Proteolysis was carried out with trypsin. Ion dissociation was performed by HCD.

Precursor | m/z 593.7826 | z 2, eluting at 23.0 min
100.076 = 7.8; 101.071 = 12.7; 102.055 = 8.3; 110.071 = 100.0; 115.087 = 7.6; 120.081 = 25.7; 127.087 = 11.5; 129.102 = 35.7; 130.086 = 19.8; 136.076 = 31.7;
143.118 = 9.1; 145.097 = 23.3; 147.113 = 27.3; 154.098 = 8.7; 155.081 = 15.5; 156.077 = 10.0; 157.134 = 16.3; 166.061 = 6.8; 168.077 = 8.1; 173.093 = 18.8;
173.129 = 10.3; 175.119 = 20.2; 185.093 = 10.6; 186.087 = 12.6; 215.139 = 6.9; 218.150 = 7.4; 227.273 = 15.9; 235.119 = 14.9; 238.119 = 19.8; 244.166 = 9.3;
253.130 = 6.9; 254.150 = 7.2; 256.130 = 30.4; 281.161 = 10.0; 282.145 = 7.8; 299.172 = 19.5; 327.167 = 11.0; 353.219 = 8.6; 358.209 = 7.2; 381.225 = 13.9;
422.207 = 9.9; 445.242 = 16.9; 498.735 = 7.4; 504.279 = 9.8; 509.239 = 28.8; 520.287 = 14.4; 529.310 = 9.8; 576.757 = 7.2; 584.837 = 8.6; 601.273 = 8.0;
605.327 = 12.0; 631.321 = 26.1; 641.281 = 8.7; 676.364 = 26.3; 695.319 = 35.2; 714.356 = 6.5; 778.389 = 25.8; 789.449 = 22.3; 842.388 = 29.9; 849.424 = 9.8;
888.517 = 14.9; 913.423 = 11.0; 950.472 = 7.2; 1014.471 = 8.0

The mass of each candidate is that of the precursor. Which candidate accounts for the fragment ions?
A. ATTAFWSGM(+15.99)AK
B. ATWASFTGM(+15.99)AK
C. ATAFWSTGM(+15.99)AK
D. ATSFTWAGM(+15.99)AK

Answer: A (ATTAFWSGM(+15.99)AK). Matched b and y ions per candidate: 9 for A, 5 for B, 5 for C and 5 for D.

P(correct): 99%
Annotation: 120.081 [imm(F)]; 129.102 [y1-H2O]; 130.086 [y1-NH3]; 145.097 [a2]; 147.113 [y1]; 155.081 [b2-H2O]; 173.093 [b2]; 218.150 [y2]; 256.130 [b3-H2O]; 327.167 [b4-H2O]; 358.209 [y4-CH4SO]; 422.207 [y4]; 445.242 [y5-CH4SO]; 498.735 [y9-H2O++]; 509.239 [y5]; 631.321 [y6-CH4SO]; 695.319 [y6]; 778.389 [y7-CH4SO]; 842.388 [y7]; 849.424 [y8-CH4SO]; 913.423 [y8]; 950.472 [y9-CH4SO]; 1014.471 [y9]